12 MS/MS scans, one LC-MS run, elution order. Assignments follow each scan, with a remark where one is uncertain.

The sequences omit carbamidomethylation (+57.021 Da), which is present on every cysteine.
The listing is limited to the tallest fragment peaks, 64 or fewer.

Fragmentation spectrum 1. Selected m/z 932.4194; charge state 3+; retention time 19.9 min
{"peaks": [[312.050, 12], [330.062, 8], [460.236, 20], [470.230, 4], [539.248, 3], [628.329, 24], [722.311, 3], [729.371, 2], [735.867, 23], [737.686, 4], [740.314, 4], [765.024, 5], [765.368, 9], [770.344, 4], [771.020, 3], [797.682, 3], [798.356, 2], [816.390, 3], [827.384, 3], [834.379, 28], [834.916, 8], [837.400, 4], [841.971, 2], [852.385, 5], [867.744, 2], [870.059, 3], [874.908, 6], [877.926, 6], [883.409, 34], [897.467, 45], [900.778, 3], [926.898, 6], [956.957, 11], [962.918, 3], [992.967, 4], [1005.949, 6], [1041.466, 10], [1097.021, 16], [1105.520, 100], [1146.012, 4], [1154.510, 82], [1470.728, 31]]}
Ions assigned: 460.236 [y4] | 470.230 [b5-H2O] | 628.329 [y6] | 729.371 [y7] | 735.867 [y14^2+] | 827.384 [y16-H3PO4^2+] | 877.926 [y17-H3PO4^2+] | 897.467 [y9] | 926.898 [y17^2+] | 956.957 [y19-H3PO4^2+] | 1005.949 [y19^2+] | 1041.466 [y20^2+] | 1105.520 [y22-H3PO4^2+] | 1146.012 [y22-NH3^2+] | 1154.510 [y22^2+] | 1470.728 [y14]
Matches:
  TSPTTPEASATNS(ph)PCTSKPATPAPSEK	75%
  TSPTTPEASAT(ph)NSPCTSKPATPAPSEK	10%

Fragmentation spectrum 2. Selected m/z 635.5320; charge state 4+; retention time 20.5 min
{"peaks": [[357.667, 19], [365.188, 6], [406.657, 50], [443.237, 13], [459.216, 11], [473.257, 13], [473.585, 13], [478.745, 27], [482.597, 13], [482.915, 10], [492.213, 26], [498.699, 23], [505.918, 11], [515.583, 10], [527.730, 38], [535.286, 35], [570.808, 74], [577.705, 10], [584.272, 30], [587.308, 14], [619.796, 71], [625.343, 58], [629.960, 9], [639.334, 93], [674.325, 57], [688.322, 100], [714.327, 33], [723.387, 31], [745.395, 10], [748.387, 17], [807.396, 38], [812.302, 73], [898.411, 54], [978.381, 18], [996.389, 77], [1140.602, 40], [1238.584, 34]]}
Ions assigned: 357.667 [y7-H3PO4^2+] | 406.657 [y7^2+] | 459.216 [b12^3+] | 478.745 [b9-H3PO4^2+] | 492.213 [b8^2+] | 498.699 [y9^2+] | 527.730 [b9^2+] | 535.286 [b10-H3PO4^2+] | 570.808 [b11-H3PO4^2+] | 584.272 [b10^2+] | 619.796 [b11^2+] | 639.334 [b12-H3PO4^2+] | 688.322 [b12^2+] | 714.327 [y7-H3PO4] | 723.387 [b14-H3PO4^2+] | 748.387 [b7-H3PO4] | 812.302 [y7] | 898.411 [y9-H3PO4] | 978.381 [y9-H2O] | 996.389 [y9] | 1140.602 [b11-H3PO4] | 1238.584 [b11]
Matches:
  RHSAS(ph)NLHALAHPAPSPGSCS(ph)PK	40%
  RHS(ph)ASNLHALAHPAPSPGSCS(ph)PK	30%
  RHSAS(ph)NLHALAHPAPSPGS(ph)CSPK	10%
  RHS(ph)ASNLHALAHPAPSPGS(ph)CSPK	5%

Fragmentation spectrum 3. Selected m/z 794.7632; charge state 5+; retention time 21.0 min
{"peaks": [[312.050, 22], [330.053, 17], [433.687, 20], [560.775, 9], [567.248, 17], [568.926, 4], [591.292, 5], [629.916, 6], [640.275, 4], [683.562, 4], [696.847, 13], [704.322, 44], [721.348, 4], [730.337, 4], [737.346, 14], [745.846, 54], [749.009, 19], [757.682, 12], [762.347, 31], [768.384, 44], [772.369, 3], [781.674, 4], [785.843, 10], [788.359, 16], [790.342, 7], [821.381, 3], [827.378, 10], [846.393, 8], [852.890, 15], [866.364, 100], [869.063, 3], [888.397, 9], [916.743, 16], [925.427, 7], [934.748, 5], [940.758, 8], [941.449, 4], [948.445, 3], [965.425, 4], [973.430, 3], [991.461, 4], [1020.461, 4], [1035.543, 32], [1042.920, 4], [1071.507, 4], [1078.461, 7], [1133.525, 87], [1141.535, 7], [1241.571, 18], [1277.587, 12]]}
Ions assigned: 433.687 [y8^2+] | 560.775 [b10^2+] | 568.926 [b16^3+] | 591.292 [b5] | 640.275 [y6] | 704.322 [b13^2+] | 768.384 [y8-H3PO4] | 788.359 [b15^2+] | 852.890 [b16^2+] | 866.364 [y8] | 888.397 [b17^2+] | 965.425 [y9] | 1035.543 [y11-H3PO4] | 1133.525 [y11]
Matches:
  HEPVQPSAHHSAEPAEAGKAETSEGSGSAPAVPEASAS(ph)PK	75%
  HEPVQPSAHHSAEPAEAGKAETSEGSGSAPAVPEAS(ph)ASPK	15%

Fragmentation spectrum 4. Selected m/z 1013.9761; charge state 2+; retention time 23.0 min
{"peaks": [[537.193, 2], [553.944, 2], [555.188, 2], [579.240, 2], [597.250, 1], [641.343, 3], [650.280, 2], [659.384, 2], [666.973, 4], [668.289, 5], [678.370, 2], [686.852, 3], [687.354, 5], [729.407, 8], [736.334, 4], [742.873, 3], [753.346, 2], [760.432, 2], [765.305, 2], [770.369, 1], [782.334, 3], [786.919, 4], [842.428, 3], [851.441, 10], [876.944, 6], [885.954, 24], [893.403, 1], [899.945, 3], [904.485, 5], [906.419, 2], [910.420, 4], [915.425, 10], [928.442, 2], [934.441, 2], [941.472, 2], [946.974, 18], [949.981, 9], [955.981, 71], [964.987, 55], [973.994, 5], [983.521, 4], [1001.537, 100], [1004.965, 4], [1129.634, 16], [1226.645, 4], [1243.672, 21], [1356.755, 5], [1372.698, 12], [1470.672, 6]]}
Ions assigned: 659.384 [y7] | 729.407 [y15^2+] | 760.432 [y8] | 786.919 [y16^2+] | 842.428 [y17-H2O^2+] | 851.441 [y17^2+] | 885.954 [y18-H3PO4^2+] | 904.485 [y10] | 928.442 [b9-H3PO4] | 964.987 [precursor-H3PO4^2+] | 983.521 [y11-H2O] | 1001.537 [y11] | 1004.965 [precursor-H2O^2+] | 1129.634 [y12] | 1226.645 [y13-NH3] | 1243.672 [y13] | 1356.755 [y14]
Matches:
  ASS(ph)EDTLNKPGSTAASGVVR	95%
  AS(ph)SEDTLNKPGSTAASGVVR	5%
Molecular formula: C79H136N25O35P
Explained intensity: 58%
Backbone bonds with an ion: 10 of 19

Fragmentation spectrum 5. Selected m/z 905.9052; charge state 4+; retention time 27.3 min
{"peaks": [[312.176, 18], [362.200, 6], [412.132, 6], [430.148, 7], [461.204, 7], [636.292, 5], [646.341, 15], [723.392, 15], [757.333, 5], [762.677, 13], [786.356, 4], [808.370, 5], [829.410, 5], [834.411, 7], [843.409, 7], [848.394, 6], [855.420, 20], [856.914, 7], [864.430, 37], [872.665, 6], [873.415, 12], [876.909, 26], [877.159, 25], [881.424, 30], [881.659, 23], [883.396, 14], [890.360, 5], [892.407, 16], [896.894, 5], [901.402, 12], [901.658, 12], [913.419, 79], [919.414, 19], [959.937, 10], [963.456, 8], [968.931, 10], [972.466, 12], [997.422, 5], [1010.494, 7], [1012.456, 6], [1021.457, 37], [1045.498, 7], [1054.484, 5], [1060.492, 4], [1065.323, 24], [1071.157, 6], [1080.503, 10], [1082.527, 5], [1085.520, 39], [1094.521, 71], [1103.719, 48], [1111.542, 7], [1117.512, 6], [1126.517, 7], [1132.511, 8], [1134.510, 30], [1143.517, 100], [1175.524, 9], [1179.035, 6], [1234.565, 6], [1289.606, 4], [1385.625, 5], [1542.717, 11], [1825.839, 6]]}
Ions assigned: 312.176 [y2] | 362.200 [y6^2+] | 636.292 [b11^2+] | 723.392 [y6] | 843.409 [b17-H3PO4^2+] | 864.430 [y8-NH3] | 881.424 [precursor-H3PO4^4+] | 883.396 [b17-H2O^2+] | 892.407 [b17^2+] | 901.402 [precursor-H2O^4+] | 901.658 [precursor-NH3^4+] | 919.414 [y17^2+] | 1010.494 [y9] | 1094.521 [y10-NH3] | 1111.542 [y10] | 1175.524 [b23^2+] | 1385.625 [y13]
Matches:
  KS(ph)SFNVSDVARPEAAGSPPEEGGCTEGTPAKDHR	25%
  KSS(ph)FNVSDVARPEAAGSPPEEGGCTEGTPAKDHR	20%
  KSSFNVS(ph)DVARPEAAGSPPEEGGCTEGTPAKDHR	10%

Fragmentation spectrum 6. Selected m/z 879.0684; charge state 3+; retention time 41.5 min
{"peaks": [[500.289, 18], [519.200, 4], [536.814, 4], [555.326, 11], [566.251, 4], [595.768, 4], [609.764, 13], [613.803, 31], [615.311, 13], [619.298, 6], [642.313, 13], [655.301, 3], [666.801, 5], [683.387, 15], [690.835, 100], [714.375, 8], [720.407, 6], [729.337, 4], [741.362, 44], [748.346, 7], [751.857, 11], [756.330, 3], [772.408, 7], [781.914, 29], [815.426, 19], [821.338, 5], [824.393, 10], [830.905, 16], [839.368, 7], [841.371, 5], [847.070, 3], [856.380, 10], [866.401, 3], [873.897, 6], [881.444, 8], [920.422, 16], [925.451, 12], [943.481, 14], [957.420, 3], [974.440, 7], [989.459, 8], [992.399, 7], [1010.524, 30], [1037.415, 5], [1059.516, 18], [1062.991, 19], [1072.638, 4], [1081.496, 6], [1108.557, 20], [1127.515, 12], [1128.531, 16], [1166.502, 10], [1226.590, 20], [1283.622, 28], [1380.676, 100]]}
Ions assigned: 500.289 [y4] | 613.803 [y11^2+] | 615.311 [y5] | 642.313 [y12^2+] | 690.835 [y13^2+] | 714.375 [y6] | 741.362 [y14^2+] | 815.426 [y7] | 856.380 [b9-H3PO4] | 943.481 [y8] | 957.420 [b10-H3PO4] | 1226.590 [y11] | 1283.622 [y12] | 1380.676 [y13]
Matches:
  S(ph)NSIDGSNVTVTPGPGEQTVDVEPR	30%
  SNS(ph)IDGSNVTVTPGPGEQTVDVEPR	30%
  SNSIDGS(ph)NVTVTPGPGEQTVDVEPR	25%

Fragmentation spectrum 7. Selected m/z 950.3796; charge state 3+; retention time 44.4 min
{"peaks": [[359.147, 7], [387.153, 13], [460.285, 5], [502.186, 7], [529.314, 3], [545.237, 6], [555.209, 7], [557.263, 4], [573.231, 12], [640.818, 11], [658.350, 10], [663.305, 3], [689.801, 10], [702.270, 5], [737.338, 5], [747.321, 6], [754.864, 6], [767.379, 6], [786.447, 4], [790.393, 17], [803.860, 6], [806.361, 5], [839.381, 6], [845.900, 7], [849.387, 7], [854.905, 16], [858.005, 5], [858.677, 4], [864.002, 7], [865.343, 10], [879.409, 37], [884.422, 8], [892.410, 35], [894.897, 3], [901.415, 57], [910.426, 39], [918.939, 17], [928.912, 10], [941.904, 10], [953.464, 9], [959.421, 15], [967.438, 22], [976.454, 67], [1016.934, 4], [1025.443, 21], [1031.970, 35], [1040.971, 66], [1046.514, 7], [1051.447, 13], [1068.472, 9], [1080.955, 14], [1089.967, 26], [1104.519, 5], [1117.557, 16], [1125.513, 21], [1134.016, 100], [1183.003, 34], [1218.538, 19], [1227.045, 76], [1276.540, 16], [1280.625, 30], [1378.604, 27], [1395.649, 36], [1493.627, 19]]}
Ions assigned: 387.153 [b4] | 460.285 [y4] | 529.314 [y5-H3PO4] | 545.237 [a5] | 555.209 [b5-H2O] | 573.231 [b5] | 658.350 [y6-H3PO4] | 689.801 [y11-H3PO4^2+] | 702.270 [b6] | 747.321 [y12-H3PO4^2+] | 786.447 [y7-H3PO4] | 803.860 [y13-H3PO4^2+] | 839.381 [y14-H3PO4^2+] | 884.422 [y7] | 1016.934 [y16^2+] | 1025.443 [y17-H3PO4^2+] | 1068.472 [y9-H3PO4] | 1089.967 [y18-H3PO4^2+] | 1183.003 [y19-H3PO4^2+] | 1378.604 [y11-H3PO4] | 1493.627 [y12-H3PO4]
Matches:
  AEGEWEDQEALDYFS(ph)DKES(ph)GKQK	70%
  AEGEWEDQEALDY(ph)FSDKES(ph)GKQK	25%

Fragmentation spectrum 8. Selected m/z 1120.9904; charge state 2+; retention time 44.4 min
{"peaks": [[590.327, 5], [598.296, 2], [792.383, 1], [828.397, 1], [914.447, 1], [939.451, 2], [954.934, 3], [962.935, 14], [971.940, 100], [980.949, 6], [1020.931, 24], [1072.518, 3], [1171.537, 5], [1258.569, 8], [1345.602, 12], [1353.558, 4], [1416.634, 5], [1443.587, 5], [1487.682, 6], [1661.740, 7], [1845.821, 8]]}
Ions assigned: 590.327 [y5] | 792.383 [y7] | 939.451 [y8] | 971.940 [y19-H3PO4^2+] | 1020.931 [y19^2+] | 1171.537 [y10-H3PO4] | 1258.569 [y11-H3PO4] | 1345.602 [y12-H3PO4] | 1416.634 [y13-H3PO4] | 1443.587 [y12] | 1487.682 [y14-H3PO4] | 1661.740 [y16-H3PO4] | 1845.821 [y18-H3PO4]
Matches:
  LSPPSSSAASSYS(ph)FSDLNSTR	75%
  LSPPSSSAASS(ph)YSFSDLNSTR	20%

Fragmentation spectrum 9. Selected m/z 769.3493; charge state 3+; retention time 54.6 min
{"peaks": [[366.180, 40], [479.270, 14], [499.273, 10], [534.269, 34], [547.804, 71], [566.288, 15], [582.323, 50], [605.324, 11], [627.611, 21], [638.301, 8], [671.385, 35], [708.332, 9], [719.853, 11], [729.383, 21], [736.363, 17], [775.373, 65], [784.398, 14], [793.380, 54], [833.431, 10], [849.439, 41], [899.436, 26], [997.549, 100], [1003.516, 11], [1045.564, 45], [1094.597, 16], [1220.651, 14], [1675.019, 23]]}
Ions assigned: 366.180 [b3] | 479.270 [b4] | 499.273 [y9^2+] | 547.804 [y10^2+] | 566.288 [b5] | 582.323 [y11-H3PO4^2+] | 708.332 [y13^2+] | 793.380 [b8-H3PO4] | 997.549 [y9] | 1094.597 [y10] | 1220.651 [y12-H3PO4]
Matches:
  IDHLSSS(ph)APGS(ph)PPDLLESVPK	55%
  IDHLSS(ph)SAPGS(ph)PPDLLESVPK	30%

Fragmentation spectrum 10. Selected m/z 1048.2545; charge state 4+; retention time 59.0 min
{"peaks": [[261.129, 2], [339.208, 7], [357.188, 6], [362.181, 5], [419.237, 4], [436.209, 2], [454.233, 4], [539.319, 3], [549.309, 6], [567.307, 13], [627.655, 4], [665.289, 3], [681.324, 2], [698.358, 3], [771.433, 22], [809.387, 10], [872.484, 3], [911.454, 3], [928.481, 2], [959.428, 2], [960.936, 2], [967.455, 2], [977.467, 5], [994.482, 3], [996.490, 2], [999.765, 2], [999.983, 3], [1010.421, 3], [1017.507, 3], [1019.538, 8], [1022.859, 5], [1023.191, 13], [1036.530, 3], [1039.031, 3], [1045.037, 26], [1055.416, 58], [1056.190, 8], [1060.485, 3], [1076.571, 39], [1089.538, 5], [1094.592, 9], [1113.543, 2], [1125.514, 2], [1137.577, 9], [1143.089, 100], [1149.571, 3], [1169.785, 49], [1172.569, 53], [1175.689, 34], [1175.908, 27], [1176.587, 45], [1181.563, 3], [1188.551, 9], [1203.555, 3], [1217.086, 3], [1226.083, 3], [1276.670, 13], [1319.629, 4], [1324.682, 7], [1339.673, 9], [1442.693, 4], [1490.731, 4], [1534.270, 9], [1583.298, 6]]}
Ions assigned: 454.233 [b5-H3PO4] | 567.307 [b6-H3PO4] | 665.289 [b6] | 771.433 [y7] | 872.484 [y8] | 911.454 [y17^2+] | 928.481 [b9-H3PO4] | 1019.538 [y9] | 1036.530 [y20-NH3^2+] | 1045.037 [y20^2+] | 1076.571 [y10] | 1175.908 [y33^3+] | 1276.670 [y12] | 1490.731 [y28^2+] | 1534.270 [y29^2+]
Matches:
  TVSS(ph)PIPYTPSPS(ph)SSRPISPGLSYASHTVGFTPPTSLTR	30%
  T(ph)VSSPIPYTPSPSSSRPIS(ph)PGLSYASHTVGFTPPTSLTR	25%
  TVS(ph)SPIPYTPSPS(ph)SSRPISPGLSYASHTVGFTPPTSLTR	5%
  T(ph)VSSPIPYTPSPSSS(ph)RPISPGLSYASHTVGFTPPTSLTR	5%

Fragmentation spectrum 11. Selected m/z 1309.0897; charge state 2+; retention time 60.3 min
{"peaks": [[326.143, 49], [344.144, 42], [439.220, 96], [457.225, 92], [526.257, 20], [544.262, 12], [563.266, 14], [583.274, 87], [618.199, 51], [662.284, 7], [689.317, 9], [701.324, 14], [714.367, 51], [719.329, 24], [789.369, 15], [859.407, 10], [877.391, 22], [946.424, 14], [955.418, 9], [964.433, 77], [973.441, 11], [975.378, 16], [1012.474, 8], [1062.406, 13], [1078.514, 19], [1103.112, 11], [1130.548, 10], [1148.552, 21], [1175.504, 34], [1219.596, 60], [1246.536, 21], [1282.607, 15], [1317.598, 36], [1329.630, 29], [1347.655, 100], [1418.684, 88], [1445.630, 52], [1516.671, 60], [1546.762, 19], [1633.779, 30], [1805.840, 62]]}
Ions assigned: 344.144 [b3] | 439.220 [b4-H2O] | 457.225 [b4] | 526.257 [b5-H2O] | 544.262 [b5] | 583.274 [b6-H2O] | 714.367 [b7] | 719.329 [y7-H3PO4] | 877.391 [y9-H3PO4] | 955.418 [b10-H2O] | 964.433 [y10-H3PO4] | 973.441 [b10] | 975.378 [y9] | 1012.474 [b11-H2O] | 1062.406 [y10] | 1148.552 [y12-H3PO4] | 1175.504 [y11] | 1219.596 [y13-H3PO4] | 1246.536 [y12] | 1282.607 [b15-H2O] | 1347.655 [y15-H3PO4] | 1418.684 [y16-H3PO4] | 1445.630 [y15] | 1516.671 [y16] | 1546.762 [y18-H3PO4] | 1633.779 [y19-H3PO4] | 1805.840 [y21-H3PO4]
Matches:
  (ac)-AETLSGLGDSGAAGAAALSSASS(ph)ETGTR	25%
  (ac)-AETLSGLGDSGAAGAAALSSASSETGT(ph)R	25%
  (ac)-AETLSGLGDSGAAGAAALSSASSET(ph)GTR	25%
  (ac)-AETLSGLGDSGAAGAAALSSAS(ph)SETGTR	20%

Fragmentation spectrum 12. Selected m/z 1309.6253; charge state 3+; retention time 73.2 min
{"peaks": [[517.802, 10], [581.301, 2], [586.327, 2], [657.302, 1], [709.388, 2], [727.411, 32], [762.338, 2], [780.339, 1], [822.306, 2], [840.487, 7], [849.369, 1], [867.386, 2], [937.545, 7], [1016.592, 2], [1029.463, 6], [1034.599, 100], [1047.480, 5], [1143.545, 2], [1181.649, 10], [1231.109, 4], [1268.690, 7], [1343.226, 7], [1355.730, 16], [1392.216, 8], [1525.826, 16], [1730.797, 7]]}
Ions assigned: 517.802 [y11^2+] | 727.411 [y8] | 762.338 [b7-H2O] | 780.339 [b7] | 840.487 [y9] | 849.369 [b8-H2O] | 867.386 [b8] | 937.545 [y10] | 1034.599 [y11] | 1047.480 [b10-H3PO4] | 1181.649 [y12] | 1268.690 [y13] | 1355.730 [y14] | 1525.826 [y16] | 1730.797 [b16-H3PO4]
Matches:
  FTSSQTQSPT(ph)PPKPPS(ph)PSFELGLSSFPPLPGAAGNLK	50%
  FTSSQTQS(ph)PTPPKPPS(ph)PSFELGLSSFPPLPGAAGNLK	10%
  FTSSQTQSPT(ph)PPKPPSPS(ph)FELGLSSFPPLPGAAGNLK	10%
  FTSSQTQSPTPPKPPS(ph)PS(ph)FELGLSSFPPLPGAAGNLK	10%

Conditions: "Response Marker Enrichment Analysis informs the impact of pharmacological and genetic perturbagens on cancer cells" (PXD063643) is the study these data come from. The biological material was derived from Homo sapiens. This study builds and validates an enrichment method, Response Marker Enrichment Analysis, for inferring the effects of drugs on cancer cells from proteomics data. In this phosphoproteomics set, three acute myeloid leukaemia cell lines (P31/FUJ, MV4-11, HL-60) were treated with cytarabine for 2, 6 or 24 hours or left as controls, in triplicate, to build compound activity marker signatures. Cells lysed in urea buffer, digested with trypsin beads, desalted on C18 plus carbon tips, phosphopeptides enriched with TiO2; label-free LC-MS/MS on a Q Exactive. Protease used: trypsin. The instrument used was Q Exactive.